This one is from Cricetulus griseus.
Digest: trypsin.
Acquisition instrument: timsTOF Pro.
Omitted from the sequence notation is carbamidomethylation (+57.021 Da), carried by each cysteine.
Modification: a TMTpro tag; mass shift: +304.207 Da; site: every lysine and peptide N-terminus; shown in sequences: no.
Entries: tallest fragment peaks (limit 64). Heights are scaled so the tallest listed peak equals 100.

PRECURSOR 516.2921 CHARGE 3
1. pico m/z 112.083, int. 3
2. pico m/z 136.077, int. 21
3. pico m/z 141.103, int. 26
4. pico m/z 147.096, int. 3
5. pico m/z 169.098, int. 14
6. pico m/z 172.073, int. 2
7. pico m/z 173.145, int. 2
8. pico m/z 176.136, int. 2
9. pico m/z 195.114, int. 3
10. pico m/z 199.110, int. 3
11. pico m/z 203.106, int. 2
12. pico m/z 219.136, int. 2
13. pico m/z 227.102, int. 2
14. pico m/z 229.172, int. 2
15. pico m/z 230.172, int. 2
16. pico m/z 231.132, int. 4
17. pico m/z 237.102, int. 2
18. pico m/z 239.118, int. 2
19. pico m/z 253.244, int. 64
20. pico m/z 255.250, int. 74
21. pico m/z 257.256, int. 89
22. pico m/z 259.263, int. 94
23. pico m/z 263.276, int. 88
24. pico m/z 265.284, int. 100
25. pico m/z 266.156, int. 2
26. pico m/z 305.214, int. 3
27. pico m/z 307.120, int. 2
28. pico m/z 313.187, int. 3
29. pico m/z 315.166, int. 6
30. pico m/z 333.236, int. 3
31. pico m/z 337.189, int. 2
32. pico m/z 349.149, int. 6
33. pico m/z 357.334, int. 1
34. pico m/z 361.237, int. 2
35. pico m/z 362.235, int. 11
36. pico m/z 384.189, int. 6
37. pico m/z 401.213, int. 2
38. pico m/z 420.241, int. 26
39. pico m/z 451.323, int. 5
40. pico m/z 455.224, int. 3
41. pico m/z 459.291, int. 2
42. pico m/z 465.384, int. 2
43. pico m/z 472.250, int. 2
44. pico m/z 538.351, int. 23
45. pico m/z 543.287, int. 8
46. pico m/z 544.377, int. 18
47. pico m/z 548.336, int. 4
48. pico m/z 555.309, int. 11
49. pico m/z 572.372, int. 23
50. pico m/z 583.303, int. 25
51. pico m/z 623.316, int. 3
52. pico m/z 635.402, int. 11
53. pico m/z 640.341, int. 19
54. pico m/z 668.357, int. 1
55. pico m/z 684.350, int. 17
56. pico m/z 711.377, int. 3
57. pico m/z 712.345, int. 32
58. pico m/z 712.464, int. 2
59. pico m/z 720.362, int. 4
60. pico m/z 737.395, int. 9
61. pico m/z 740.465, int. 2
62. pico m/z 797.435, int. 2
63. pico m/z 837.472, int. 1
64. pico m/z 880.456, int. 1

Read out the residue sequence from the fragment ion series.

The precursor m/z of 516.2921 at charge 3+ translates to a neutral mass of 1545.854 Da.

With water plus a proton (19.018) as the starting point, the y ladder from the C-terminus reads:
y1 451.323: +432.305 = K(+304.21)
y2 538.351: +87.028 = S
y3 635.402: +97.051 = P
Spacing between the final y ion and MH+: 911.46 = an unread stretch

Reading from the N-terminal end, the b series starts at a proton (1.007):
b1 420.241: +419.234 = D with the terminal +304.21
b2 583.303: +163.062 = Y
b3 712.345: +129.042 = E

Joining the ladders at b 712.345 and y 635.402: 200.12 = possibly L/I + S, or T + V

Combined: DYE{200.12}PSK. These steps give only the mass of each gap.

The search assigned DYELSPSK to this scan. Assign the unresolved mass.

The gap of 200.12 is LS, calculated 200.116.
The whole peptide comes to 1545.854 Da, against 1545.854 measured.

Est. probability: 0.98
Peak identities:
136.077,Imm-Y
305.214,whole tag
420.241,b1
451.323,y1
538.351,y2
555.309,a2
583.303,b2
635.402,y3
684.350,a3
712.345,b3
Likely interfering peptide: GPLPAAPPAAPER (3+, m/z 516.63): y3 401.213, b2 459.291, y4 472.250, y5 543.287, b3 572.372, y6 640.341, y7 737.395, b5 740.465